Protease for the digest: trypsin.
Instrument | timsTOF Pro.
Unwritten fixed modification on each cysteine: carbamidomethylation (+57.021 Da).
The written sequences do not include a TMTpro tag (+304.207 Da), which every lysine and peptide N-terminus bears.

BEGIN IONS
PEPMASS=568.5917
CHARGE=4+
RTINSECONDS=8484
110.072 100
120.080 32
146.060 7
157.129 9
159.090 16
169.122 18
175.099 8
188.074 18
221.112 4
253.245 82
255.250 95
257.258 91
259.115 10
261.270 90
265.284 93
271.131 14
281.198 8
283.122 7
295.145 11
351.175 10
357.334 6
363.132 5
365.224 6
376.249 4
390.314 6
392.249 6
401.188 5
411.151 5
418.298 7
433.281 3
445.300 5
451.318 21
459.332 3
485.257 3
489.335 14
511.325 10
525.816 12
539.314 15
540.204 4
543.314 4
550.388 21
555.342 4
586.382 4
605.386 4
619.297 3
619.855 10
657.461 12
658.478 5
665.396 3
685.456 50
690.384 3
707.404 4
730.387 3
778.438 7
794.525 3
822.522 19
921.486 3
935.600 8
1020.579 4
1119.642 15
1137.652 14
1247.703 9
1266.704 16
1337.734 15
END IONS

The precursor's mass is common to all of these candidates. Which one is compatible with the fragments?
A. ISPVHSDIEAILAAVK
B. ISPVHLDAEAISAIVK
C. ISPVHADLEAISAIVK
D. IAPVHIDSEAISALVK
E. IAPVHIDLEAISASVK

D fits best.

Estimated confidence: 0.99
Fragment ions:
110.07 → H immonium
685.46 → b4
451.32 → y1
550.39 → y2
822.52 → b5
1266.70 → b9
1337.73 → b10
1119.64 → b8-H2O
1137.65 → b8
489.34 → b2
525.82 → b7^2
657.46 → a4
935.60 → b6
418.30 → b1
586.38 → b3
794.53 → a5